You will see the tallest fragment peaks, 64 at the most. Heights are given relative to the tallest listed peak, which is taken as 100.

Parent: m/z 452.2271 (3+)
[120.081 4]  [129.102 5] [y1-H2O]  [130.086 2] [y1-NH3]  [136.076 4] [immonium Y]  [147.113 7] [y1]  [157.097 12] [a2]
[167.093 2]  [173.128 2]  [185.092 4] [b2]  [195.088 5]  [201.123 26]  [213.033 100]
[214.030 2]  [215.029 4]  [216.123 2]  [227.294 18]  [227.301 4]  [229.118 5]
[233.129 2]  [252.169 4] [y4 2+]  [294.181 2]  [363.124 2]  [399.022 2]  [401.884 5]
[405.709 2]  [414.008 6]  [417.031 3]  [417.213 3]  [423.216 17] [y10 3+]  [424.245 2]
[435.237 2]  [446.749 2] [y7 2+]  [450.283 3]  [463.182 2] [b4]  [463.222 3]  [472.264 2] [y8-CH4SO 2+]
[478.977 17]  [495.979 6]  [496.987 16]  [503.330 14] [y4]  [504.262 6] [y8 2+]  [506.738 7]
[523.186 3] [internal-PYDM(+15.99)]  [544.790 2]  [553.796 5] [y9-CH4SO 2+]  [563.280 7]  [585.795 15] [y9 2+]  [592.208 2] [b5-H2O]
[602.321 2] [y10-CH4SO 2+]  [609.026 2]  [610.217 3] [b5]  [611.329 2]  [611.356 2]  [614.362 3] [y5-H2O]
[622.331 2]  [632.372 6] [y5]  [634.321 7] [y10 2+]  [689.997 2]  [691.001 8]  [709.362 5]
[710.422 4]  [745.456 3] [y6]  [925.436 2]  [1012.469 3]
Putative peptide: SPYDM(+15.99)LESIRK, 99%
Theoretical neutral mass: 1353.6599 Da
Error: -0.3 ppm
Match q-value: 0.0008
Peptide ends: one end was not made by the enzyme

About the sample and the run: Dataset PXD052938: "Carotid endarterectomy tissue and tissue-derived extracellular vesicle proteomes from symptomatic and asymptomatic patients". The sample under study is from Homo sapiens. The enzyme used for digestion was trypsin. The instrument was Orbitrap Exploris 480, and the fragmentation method was HCD.